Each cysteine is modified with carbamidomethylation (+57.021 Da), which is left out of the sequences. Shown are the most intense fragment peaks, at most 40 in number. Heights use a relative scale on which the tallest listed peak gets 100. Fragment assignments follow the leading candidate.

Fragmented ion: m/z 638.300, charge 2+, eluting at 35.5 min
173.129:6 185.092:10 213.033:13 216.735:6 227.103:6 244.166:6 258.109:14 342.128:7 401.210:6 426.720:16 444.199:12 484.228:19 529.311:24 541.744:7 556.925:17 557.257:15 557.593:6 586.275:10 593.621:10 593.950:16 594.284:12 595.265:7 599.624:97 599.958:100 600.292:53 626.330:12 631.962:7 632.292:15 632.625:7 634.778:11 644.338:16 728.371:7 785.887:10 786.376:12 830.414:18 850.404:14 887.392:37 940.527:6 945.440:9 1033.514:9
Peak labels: {"y5-H2O": 600.292, "y8": 887.392, "b3-H2O": 258.109, "y8 2+": 444.199, "y2": 244.166}
Top hit: TSSLPGDMENPK
Assignment confidence: uncertain

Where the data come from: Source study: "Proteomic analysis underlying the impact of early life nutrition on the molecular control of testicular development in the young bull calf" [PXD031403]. Sample species: Bos taurus. Proteolysis: trypsin. Fragmentation by HCD; spectra measured on Q Exactive.